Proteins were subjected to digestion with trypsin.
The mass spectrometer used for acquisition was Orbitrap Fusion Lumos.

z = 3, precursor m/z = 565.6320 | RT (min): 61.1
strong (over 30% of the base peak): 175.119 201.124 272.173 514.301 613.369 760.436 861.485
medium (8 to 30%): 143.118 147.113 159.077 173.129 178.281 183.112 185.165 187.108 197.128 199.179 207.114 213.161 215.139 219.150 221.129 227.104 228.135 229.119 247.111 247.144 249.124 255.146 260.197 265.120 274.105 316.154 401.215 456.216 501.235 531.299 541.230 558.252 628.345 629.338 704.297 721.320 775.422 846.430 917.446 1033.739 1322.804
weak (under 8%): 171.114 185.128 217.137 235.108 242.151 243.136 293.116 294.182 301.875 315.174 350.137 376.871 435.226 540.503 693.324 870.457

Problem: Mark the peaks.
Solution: 272.17 is y2+, 514.30 is y4+, 613.37 is y5+, 760.44 is y6+, 861.49 is y7+, 175.12 is y1+, 704.30 is b7-NH3+, 221.13 is TF-CO internal, 255.15 is y2-NH3+, 721.32 is b7+, 401.22 is y3+, 143.12 is IG-CO internal, 215.14 is IT internal, 274.11 is b3+, 917.45 is b9-H2O+, 249.12 is TF internal, 219.15 is FV-CO internal, 185.17 is VL-CO internal, 501.24 is b5+, 247.14 is FV internal, 159.08 is b2+, 228.14 is NI internal, 558.25 is b6+, 213.16 is VL internal, 227.10 is EP internal, 197.13 is IT-H2O internal, 541.23 is b6-NH3+, 171.11 is IG internal, 693.32 is a7+, 243.14 is LE internal, 435.23 is GYIT internal

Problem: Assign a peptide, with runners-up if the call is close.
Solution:
* TGDNIGYITFVLEPR - 0.99

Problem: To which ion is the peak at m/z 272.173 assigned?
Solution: The signal at m/z 272.173 is annotated y2+: the last 2 residues (PR), charge 1+.

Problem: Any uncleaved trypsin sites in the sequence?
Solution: Missed cleavages: none.

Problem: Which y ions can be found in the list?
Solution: y1, y2, y3, y4, y5, y6 and y7.

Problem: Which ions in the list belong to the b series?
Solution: b2, b3, b5, b6 and b7.